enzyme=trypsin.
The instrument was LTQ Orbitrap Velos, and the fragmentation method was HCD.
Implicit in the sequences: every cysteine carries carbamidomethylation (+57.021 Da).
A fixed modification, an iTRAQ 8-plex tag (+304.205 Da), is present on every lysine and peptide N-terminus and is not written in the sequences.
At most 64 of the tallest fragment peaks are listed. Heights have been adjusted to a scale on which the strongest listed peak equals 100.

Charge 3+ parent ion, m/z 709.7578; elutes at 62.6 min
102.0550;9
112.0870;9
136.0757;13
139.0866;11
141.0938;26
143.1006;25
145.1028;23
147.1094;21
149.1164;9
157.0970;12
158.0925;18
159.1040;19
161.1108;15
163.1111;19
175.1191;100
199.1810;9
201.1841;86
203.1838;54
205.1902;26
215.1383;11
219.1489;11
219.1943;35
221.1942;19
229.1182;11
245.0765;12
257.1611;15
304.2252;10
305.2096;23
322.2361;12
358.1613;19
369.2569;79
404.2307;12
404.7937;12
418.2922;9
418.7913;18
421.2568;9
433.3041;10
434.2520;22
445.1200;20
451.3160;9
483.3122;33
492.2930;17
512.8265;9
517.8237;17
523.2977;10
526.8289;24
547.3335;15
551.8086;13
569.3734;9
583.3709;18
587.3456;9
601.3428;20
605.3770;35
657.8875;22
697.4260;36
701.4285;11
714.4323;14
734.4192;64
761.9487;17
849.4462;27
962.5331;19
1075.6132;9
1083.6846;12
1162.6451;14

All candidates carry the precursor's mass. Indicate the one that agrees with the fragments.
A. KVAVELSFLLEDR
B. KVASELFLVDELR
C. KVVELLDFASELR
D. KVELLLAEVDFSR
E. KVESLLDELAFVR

It's E: KVESLLDELAFVR.

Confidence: 0.99
Ions assigned: 175.1191 is y1, 421.2568 is y3, 492.2930 is y4, 605.3770 is y5, 734.4192 is y6, 849.4462 is y7, 962.5331 is y8, 1075.6132 is y9, 1162.6451 is y10, 369.2569 is b1²⁺, 418.7913 is b2²⁺, 483.3122 is b3²⁺, 526.8289 is b4²⁺, 583.3709 is b5²⁺, 697.4260 is b7²⁺, 761.9487 is b8²⁺, 158.0925 is y1-NH3, 257.1611 is y2-NH3, 404.2307 is y3-NH3, 517.8237 is b4-H2O²⁺, 229.1182 is internal VE, 245.0765 is internal DE, 358.1613 is internal LDE, 102.0550 is E immonium, 112.0870 is R-NH3 immonium, 305.2096 is tag ion